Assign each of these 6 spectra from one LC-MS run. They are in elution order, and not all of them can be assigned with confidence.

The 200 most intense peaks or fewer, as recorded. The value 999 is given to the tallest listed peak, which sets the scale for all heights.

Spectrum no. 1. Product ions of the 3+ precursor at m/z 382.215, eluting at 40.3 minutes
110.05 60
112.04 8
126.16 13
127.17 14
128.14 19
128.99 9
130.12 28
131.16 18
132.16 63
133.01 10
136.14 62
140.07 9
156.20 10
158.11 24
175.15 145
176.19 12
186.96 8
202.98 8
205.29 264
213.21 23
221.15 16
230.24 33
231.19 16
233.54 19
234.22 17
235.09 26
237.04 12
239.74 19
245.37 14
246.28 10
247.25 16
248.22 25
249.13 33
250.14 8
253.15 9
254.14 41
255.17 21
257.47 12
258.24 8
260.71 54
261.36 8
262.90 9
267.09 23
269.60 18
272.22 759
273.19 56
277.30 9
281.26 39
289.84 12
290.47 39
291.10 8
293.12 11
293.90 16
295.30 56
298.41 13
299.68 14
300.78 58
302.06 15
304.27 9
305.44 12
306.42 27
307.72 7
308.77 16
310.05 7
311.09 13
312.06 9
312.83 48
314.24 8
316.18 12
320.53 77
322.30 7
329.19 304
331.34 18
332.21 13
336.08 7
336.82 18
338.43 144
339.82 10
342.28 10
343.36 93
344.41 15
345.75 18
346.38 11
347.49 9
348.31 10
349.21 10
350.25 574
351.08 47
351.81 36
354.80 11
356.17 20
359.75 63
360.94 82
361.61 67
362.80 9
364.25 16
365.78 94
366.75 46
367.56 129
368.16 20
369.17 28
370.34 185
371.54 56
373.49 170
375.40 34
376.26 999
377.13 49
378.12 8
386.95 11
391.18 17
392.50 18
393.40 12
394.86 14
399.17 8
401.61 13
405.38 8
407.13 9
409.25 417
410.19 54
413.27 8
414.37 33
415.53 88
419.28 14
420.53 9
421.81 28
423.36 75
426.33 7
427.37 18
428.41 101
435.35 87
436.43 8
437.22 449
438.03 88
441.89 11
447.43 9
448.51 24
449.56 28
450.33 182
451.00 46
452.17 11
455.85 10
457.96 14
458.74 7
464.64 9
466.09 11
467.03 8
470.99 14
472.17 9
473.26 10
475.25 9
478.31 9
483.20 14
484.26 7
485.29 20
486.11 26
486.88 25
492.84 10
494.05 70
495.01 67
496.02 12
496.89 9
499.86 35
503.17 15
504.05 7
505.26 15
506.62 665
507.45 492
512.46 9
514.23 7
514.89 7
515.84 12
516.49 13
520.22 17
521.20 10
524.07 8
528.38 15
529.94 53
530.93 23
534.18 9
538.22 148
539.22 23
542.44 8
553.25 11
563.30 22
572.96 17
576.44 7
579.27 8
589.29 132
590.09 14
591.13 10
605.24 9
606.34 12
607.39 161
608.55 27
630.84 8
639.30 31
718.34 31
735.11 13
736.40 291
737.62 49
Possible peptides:
#1 (tmt)-LYTEHPR (99%)
Backbone bonds with an ion: 6 of 6
Peptide ends: one end was not made by the enzyme
Residues the ladder does not order: none
Identified fragments: imm(H) = 110.05, imm(Y) = 136.14, y1 = 175.15, y3++ = 205.29, y2 = 272.22, b1 = 343.36, prec-H2O+++ = 376.26, y3 = 409.25, y3 isotope = 410.19, b5-H2O++ = 428.41, b5++ = 437.22, y4 = 538.22, y4 isotope = 539.22, b3-H2O = 589.29, b3 = 607.39, b3 isotope = 608.55, y5 = 639.30, b4 = 736.40

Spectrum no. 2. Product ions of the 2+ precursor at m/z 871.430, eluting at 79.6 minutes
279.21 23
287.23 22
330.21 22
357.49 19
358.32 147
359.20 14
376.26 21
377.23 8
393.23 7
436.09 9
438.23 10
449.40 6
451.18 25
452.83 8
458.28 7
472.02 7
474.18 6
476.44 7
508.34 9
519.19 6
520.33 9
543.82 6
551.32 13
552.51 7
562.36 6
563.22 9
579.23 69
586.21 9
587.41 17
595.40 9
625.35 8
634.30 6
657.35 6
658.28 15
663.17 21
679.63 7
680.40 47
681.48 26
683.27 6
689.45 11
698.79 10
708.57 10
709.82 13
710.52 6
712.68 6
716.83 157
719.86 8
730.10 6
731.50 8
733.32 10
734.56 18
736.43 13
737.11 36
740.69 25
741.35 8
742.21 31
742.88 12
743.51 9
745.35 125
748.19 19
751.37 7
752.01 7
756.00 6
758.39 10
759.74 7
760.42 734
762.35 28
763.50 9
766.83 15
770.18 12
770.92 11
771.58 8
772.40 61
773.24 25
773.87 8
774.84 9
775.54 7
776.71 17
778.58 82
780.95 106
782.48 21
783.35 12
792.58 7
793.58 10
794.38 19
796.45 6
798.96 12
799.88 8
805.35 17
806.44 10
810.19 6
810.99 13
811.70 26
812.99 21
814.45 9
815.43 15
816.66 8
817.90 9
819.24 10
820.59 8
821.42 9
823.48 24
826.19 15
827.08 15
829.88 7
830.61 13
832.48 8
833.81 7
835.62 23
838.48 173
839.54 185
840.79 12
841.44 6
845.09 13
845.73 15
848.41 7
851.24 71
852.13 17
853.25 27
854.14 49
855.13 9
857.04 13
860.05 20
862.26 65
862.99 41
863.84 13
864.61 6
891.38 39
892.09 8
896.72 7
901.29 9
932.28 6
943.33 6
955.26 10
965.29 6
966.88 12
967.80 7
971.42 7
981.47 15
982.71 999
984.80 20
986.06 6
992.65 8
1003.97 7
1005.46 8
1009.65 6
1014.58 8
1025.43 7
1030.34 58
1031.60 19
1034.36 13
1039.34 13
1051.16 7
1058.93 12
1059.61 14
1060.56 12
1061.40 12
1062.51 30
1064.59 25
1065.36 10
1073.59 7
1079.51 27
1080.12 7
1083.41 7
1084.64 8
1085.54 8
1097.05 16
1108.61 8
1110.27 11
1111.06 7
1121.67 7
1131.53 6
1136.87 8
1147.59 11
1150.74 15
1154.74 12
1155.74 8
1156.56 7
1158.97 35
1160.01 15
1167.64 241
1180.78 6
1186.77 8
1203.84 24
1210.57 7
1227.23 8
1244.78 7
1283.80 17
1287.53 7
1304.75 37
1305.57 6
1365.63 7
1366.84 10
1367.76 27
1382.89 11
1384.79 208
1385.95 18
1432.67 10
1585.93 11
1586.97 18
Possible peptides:
#1 (tmt)-GAPPQGNMPPQQGAY (99%)
Backbone bonds with an ion: 7 of 14
Peptide ends: one end was not made by the enzyme
Residues the ladder does not order: P3-Q5, G6-N7, P10-Q11, Q12-Y15
Identified fragments: b1 = 287.23, a2 = 330.21, b2 = 358.32, b2 isotope = 359.20, b5 = 680.40, b5 isotope = 681.48, y7 = 760.42, a7 = 823.48, y8 = 891.38, b8 = 982.71, b9 = 1079.51, b11 = 1304.75, b11 isotope = 1305.57, y13-NH3 = 1367.76, y13 = 1384.79, y13 isotope = 1385.95

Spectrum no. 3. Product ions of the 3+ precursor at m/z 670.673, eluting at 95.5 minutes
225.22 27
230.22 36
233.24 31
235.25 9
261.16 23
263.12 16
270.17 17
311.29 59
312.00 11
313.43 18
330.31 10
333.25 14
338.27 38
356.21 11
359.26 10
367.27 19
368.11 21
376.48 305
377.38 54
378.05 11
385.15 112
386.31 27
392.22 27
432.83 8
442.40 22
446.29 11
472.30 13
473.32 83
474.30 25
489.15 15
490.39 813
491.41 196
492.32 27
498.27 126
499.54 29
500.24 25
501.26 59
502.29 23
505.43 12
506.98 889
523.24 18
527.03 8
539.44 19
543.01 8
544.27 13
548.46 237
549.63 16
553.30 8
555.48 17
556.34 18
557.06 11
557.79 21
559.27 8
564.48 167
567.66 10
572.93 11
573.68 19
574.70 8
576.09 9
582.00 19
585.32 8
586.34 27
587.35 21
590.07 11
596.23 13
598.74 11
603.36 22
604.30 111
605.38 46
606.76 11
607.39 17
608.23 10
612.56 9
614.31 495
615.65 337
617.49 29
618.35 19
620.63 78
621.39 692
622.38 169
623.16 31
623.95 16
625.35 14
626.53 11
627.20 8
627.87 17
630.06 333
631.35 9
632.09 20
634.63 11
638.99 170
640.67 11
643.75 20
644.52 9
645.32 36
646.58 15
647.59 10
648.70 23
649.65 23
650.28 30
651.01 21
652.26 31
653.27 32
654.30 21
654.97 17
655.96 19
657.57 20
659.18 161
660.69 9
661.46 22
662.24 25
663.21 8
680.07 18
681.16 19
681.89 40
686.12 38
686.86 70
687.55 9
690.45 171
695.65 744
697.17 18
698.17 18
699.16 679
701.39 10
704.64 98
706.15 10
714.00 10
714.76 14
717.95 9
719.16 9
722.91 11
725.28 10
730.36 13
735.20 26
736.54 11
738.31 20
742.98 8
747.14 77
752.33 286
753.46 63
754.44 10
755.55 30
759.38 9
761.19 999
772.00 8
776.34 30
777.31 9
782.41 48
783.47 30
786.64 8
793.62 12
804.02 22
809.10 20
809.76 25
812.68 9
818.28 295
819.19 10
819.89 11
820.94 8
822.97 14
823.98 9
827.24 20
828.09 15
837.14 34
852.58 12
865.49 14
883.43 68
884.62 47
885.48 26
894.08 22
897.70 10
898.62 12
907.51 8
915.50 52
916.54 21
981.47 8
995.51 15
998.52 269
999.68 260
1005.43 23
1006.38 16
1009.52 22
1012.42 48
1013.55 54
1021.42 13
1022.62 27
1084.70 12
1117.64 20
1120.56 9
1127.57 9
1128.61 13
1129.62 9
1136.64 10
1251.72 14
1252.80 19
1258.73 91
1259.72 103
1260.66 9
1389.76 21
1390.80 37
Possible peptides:
#1 SHLYIPATDPYMMNK(tmt) (99%)
Backbone bonds with an ion: 12 of 14
Residues the ladder does not order: S1-H2, P6-A7
Identified fragments: b2 = 225.22, b3 = 338.27, y1 = 376.48, y1 isotope = 377.38, b8++ = 442.40, y2-NH3 or a4 = 473.32, y2 = 490.39, y2 isotope = 491.41, b4 = 501.26, b4 isotope = 502.29, y6++ = 506.98, b10++ = 548.46, y7++ = 564.48, y3-H2O = 603.36, y3-NH3 = 604.30, y3-NH3 isotope = 605.38, b5 = 614.31, y3 = 621.39, y3 isotope = 622.38, b11++ = 630.06, b12++ = 695.65, y10++ = 699.16, y4 = 752.33, y4 isotope = 753.46, y11++ = 755.55, b13++ = 761.19, b7 = 782.41, b7 isotope = 783.47, b14++ = 818.28, y12++ = 837.14, b8 = 883.43, b8 isotope = 884.62, y5 = 915.50, y5 isotope = 916.54, b9 = 998.52, b11 = 1258.73, b12 = 1389.76

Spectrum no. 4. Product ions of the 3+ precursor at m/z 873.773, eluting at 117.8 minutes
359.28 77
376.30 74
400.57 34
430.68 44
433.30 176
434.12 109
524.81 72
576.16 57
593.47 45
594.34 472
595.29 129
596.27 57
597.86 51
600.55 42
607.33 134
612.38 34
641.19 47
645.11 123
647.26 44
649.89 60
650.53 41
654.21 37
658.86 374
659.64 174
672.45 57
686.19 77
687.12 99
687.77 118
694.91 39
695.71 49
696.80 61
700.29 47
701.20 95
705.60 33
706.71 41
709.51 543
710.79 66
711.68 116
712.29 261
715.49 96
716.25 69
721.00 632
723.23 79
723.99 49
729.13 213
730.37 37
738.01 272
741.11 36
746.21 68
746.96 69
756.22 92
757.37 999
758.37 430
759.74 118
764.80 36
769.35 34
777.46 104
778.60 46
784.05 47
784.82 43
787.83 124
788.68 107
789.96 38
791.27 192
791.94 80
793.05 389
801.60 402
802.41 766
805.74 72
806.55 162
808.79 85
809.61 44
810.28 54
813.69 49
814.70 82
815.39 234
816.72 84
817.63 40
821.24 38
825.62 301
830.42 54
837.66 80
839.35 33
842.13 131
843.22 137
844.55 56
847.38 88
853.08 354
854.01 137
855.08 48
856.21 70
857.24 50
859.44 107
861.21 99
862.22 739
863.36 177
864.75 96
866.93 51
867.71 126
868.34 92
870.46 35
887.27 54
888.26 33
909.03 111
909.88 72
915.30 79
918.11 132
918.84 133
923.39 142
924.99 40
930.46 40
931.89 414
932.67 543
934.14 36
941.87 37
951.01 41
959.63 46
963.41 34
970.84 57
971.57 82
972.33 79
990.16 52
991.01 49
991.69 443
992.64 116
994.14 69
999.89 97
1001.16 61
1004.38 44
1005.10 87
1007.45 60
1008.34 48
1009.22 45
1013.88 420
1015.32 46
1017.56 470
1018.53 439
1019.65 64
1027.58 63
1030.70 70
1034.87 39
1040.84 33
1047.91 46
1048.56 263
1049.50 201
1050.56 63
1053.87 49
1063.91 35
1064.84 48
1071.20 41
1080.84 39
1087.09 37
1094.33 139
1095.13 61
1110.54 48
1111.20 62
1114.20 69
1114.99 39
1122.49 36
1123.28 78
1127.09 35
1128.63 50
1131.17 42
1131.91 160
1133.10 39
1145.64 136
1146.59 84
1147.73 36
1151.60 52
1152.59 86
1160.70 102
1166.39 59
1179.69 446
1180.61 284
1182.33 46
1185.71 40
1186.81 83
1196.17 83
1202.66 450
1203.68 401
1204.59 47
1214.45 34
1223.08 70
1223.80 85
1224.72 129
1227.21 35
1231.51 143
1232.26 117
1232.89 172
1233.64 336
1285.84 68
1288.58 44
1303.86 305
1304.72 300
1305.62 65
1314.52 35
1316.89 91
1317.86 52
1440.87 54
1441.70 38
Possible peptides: no peptide assigned

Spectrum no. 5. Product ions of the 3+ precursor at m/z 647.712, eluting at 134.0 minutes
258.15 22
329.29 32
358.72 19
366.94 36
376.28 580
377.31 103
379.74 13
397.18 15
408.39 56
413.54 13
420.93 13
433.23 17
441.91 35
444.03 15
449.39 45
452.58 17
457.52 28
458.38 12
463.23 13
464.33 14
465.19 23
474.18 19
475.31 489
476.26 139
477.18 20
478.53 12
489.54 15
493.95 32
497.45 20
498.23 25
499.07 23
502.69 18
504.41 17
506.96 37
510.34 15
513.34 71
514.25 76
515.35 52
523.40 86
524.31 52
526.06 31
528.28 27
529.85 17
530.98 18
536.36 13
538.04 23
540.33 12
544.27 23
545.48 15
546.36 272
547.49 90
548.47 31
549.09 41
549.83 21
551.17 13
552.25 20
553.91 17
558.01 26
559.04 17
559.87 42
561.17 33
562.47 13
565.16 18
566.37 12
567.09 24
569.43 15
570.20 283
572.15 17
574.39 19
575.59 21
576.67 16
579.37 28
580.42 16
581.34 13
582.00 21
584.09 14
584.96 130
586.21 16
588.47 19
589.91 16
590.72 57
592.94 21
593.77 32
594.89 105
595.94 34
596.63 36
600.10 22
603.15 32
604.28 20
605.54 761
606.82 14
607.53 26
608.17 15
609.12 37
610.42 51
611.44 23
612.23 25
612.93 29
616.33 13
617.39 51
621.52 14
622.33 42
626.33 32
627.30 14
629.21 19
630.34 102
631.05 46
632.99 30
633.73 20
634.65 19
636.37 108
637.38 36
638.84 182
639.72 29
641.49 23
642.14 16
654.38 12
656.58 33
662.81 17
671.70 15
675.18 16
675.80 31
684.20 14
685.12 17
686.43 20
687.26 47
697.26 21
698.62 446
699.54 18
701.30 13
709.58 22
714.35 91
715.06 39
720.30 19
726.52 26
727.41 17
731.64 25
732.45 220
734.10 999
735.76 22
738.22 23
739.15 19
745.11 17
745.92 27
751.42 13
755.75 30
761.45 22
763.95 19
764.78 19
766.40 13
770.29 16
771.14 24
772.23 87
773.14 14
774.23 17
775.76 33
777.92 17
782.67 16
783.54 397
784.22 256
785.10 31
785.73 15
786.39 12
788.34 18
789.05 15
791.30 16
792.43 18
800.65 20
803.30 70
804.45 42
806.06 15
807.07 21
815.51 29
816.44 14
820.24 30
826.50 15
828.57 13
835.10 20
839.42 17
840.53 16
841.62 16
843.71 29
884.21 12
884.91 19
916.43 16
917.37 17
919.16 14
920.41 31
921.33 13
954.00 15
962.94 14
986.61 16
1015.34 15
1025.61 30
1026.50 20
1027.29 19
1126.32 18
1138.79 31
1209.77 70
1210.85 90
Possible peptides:
#1 (tmt)-VPALDN(deam)GQLAWAVK(tmt) (85%)
#2 (tmt)-VPALDNGQ(deam)LAWAVK(tmt) (5%)
Backbone bonds with an ion: 8 of 13
Residues the ladder does not order: P2-L4, D5-Q8
Identified fragments (top candidate): b1 = 329.29, y1 = 376.28, y1 isotope = 377.31, y2 = 475.31, y2 isotope = 476.26, y3 = 546.36, y3 isotope = 547.49, b9++ = 570.20, b10++ = 605.54, b4 = 610.42, b4 isotope = 611.44, b11++ = 698.62, y4 = 732.45, b12++ = 734.10, b13++ = 783.54, b8 = 1025.61, b8 isotope = 1026.50

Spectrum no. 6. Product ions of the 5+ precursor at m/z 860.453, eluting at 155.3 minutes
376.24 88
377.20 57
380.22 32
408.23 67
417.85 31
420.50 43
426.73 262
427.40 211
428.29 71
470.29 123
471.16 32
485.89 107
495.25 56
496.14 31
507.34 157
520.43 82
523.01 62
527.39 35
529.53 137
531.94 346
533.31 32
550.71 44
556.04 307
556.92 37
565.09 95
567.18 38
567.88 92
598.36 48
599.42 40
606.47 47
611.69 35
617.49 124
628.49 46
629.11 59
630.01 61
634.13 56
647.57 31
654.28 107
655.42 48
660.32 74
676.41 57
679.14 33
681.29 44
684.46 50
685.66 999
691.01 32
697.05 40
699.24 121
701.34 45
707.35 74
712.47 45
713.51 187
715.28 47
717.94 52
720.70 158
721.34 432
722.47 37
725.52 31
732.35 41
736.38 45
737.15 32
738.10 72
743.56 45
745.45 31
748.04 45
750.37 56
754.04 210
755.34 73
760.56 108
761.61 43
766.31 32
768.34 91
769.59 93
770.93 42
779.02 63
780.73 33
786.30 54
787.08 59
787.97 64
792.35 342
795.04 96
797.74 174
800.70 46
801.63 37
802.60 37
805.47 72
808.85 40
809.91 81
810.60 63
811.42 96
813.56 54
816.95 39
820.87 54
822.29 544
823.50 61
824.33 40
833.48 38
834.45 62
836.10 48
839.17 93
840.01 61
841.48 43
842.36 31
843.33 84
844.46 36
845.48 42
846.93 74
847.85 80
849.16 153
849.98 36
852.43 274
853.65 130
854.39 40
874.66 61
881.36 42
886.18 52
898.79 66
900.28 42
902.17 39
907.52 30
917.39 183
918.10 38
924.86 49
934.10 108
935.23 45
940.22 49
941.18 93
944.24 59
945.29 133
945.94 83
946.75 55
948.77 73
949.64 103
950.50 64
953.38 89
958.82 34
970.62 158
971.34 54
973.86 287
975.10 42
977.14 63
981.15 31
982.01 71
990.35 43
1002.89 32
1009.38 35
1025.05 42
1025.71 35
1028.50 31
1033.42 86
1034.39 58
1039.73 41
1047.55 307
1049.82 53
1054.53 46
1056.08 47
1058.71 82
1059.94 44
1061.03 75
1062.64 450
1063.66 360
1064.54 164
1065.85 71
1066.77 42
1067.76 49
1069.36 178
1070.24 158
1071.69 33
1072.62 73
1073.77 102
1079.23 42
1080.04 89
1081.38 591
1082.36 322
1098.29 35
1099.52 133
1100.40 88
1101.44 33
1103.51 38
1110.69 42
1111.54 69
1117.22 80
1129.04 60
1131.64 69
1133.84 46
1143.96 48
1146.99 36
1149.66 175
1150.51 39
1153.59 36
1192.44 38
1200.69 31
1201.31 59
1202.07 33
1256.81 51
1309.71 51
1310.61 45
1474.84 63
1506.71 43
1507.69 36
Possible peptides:
#1 (tmt)-ALLATSALSAQLADSSPAPAAPSSGPTDGSN(deam)QAPLPTFMK(tmt) (40%)
#2 (tmt)-ALLATSALSAQLADSSPAPAAPSSGPTDGSNQ(deam)APLPTFMK(tmt) (30%)
#3 (tmt)-ALLATSALSAQ(deam)LADSSPAPAAPSSGPTDGSNQAPLPTFMK(tmt) (10%)
Identified fragments (top candidate): y1 = 376.24, y5++ = 426.73, y2 = 507.34, b3 = 527.39, y7++ = 531.94, b4 = 598.36, y3 = 654.28, y3 isotope = 655.42, b12++ = 685.66, y5 = 852.43, y16++ = 945.94, b8 = 970.62, y7 = 1062.64, y7 isotope = 1063.66, b21++ = 1069.36, y20++ = 1117.22, b11 = 1256.81

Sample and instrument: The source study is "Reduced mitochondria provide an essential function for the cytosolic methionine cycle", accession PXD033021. The sample analysed here came from Paratrimastix pyriformis. The sample: material: cells; tmt channels: differential centrifugation subcellular fractions (LOPIT). Proteins were cut into peptides with trypsin. Tandem mass spectra were obtained on Orbitrap Fusion by means of CID fragmentation. The fragment scans are low resolution (about ±0.5 m/z).